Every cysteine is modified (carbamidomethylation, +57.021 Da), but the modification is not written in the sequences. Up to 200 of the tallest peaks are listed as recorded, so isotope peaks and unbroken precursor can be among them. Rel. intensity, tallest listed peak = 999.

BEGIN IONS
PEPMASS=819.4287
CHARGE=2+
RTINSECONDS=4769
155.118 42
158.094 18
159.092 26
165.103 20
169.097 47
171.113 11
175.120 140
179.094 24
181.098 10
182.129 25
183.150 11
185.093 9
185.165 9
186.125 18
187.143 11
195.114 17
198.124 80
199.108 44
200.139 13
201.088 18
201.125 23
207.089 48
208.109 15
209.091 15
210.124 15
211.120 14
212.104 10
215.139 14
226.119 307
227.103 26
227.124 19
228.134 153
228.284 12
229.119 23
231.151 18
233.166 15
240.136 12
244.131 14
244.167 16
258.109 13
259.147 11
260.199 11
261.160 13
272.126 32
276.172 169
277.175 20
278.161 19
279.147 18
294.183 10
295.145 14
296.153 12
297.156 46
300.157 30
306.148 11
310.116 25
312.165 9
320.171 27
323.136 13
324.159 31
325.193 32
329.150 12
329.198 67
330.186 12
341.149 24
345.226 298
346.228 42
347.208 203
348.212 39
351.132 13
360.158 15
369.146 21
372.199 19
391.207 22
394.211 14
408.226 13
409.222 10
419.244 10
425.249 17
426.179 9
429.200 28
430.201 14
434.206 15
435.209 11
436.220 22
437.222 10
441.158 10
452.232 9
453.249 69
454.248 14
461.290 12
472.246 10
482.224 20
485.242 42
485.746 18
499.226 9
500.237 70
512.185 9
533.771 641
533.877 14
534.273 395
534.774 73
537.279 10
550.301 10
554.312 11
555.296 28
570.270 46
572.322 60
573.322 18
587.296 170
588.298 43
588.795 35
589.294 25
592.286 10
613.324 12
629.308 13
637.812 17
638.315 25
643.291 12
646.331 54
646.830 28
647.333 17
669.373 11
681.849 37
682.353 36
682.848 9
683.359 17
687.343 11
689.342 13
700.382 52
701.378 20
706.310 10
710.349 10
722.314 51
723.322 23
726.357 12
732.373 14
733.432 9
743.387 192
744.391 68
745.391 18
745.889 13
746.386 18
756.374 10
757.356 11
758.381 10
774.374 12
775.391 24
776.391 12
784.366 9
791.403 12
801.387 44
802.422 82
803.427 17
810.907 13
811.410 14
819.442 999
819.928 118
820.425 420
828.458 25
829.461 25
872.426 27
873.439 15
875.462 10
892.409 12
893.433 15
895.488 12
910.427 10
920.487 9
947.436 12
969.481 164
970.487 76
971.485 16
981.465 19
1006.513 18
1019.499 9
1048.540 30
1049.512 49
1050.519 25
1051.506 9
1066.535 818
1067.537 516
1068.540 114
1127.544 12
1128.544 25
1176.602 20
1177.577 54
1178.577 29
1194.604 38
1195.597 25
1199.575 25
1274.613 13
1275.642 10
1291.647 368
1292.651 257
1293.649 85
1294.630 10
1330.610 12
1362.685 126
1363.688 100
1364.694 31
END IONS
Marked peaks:
175.120: y1+ +R
345.226: y3+ +GI
646.331: y5+ +WD
743.387: y6+ +P
872.426: y7+ +E
969.481: y8+ +P
485.242: y8++
1066.535: y9+ +P
533.771: y9++
1194.604: y10+ +Q
1291.647: y11+ +P
1362.685: y12+ +A
681.849: y12++
276.172: b2+ +FK
347.208: b3+ +A
572.322: b5+ +PQ
669.373: b6+ +P
732.373: b13++
158.094: y1-NH3+
629.308: y5-NH3+
726.357: y6-NH3+
1049.512: y9-NH3+
1177.577: y10-NH3+
1274.613: y11-NH3+
637.812: y11-NH3++
259.147: b2-NH3+
329.198: b3-H2O+
330.186: b3-NH3+
554.312: b5-H2O+
555.296: b5-NH3+
638.315: b11-H2O++
810.907: precursor-NH3++
169.097: int AP
171.113: int GI
195.114: int PP
198.124: int PQ-CO
199.108: int PE-CO
200.139: int KA
209.091: int PE-H2O
226.119: int PQ
227.103: int PE
297.156: int APQ
306.148: int PPE-H2O
324.159: int PPE
394.211: int APQP
425.249: int KAPQ
722.314: int PPEPWD
159.092: imm. W
227.124: int PQ 13C
277.175: b2+ 13C
346.228: y3+ 13C
348.212: b3+ 13C
485.746: y8++ 13C
534.273: y9++ 13C
534.774: y9++ 13C2
573.322: b5+ 13C
647.333: y5+ 13C
682.353: y12++ 13C
723.322: int PPEPWD 13C
744.391: y6+ 13C
745.391: y6+ 13C2
811.410: precursor-NH3++ 13C
970.487: y8+ 13C
971.485: y8+ 13C2
1050.519: y9-NH3+ 13C
1067.537: y9+ 13C
1068.540: y9+ 13C2
1178.577: y10-NH3+ 13C
1195.597: y10+ 13C
1292.651: y11+ 13C
1293.649: y11+ 13C2
1363.688: y12+ 13C
1364.694: y12+ 13C2
Peptide call: FKAPQPPEPWDGIR - 0.99
PTMs: none | Explained intensity: 62% | Bonds covered: 10 of 13 | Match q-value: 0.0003

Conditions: The material is from Bombyx mori. Sample conditions: material: whole animal; time: pupa, day 3 post-pupation; stage: pupa. Digestion protease: trypsin. Recorded with HCD fragmentation (instrument: Orbitrap Exploris 480).